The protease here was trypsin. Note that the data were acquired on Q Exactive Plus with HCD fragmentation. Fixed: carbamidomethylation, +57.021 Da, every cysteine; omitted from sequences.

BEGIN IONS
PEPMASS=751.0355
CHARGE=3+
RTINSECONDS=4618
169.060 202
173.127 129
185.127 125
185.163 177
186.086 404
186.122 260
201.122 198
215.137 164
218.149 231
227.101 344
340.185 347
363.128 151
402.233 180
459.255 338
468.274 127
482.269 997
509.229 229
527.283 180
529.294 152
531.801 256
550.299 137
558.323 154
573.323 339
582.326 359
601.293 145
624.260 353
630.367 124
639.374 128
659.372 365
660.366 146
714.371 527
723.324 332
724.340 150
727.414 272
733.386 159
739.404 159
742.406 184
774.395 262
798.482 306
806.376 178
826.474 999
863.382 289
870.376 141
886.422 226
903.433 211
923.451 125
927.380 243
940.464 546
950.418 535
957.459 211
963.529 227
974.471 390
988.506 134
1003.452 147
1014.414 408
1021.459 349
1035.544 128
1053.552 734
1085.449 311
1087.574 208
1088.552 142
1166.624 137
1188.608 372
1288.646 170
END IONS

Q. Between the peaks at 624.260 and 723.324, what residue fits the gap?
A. Here the gap is 99.064, a match for valine (V) with its residue mass of 99.068.

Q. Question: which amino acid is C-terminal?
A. Lysine (K)

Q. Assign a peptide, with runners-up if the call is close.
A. GQTEGKIPELLASGM(+15.99)VDNM(+15.99)TK (99%)

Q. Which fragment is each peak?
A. 509.23 -> y4 | 624.26 -> y5 +D | 723.32 -> y6 +V | 870.38 -> y7 +M(+15.99) | 927.38 -> y8 +G | 1014.41 -> y9 +S | 1085.45 -> y10 +A | 186.09 -> b2 +GQ | 601.29 -> b6 | 714.37 -> b7 +I | 940.46 -> b9 +PE | 1053.55 -> b10 +L | 527.28 -> b10^2 | 1166.62 -> b11 +L | 863.38 -> y8-CH4SO | 950.42 -> y9-CH4SO | 1021.46 -> y10-CH4SO | 974.47 -> y18-NH3^2 | 1088.55 -> y20-H2O^2 | 169.06 -> b2-NH3 | 923.45 -> b9-NH3 | 1035.54 -> b10-H2O | 340.19 -> internal IPE | 363.13 -> internal NM(+15.99)T | 468.27 -> internal KIPE

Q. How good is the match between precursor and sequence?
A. Error in ppm: -1.1 (calculated m/z 751.0363).

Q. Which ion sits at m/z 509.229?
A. The annotation at m/z 509.229 is y4, which stands for the last 4 residues (NMTK), charge 1+.